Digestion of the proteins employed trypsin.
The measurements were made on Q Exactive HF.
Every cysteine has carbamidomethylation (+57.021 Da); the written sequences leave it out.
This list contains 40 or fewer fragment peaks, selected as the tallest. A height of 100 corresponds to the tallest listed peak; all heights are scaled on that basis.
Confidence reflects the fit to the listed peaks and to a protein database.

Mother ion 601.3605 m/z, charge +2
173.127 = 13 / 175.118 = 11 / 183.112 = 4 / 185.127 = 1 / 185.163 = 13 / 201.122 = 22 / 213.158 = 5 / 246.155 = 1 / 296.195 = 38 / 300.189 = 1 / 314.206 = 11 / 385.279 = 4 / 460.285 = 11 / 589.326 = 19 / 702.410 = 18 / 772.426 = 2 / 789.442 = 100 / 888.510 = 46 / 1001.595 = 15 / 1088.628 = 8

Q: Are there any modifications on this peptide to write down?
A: Negative.

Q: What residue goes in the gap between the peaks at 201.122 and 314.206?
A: A gap of 113.084 fits leucine or isoleucine (L/I), residue mass 113.084.

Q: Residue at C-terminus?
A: R = arginine.

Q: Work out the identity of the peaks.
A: {"y1 +R": 175.118, "y2 +A": 246.155, "y4 +TL": 460.285, "y5 +E": 589.326, "y6 +L": 702.410, "y7 +S": 789.442, "y8 +V": 888.510, "y9 +L": 1001.595, "y10 +S": 1088.628, "b2 +LS": 201.122, "b3 +L": 314.206, "b2-H2O": 183.112, "b3-H2O": 296.195, "a2": 173.127, "int(LA)": 185.127, "int(LV-CO)": 185.163, "int(LV)": 213.158, "int(SLV)": 300.189}

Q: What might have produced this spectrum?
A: LSLVSLETLAR
Confidence in the match: 99%

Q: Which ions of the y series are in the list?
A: y1, y2, y4, y5, y6, y7, y8, y9 and y10.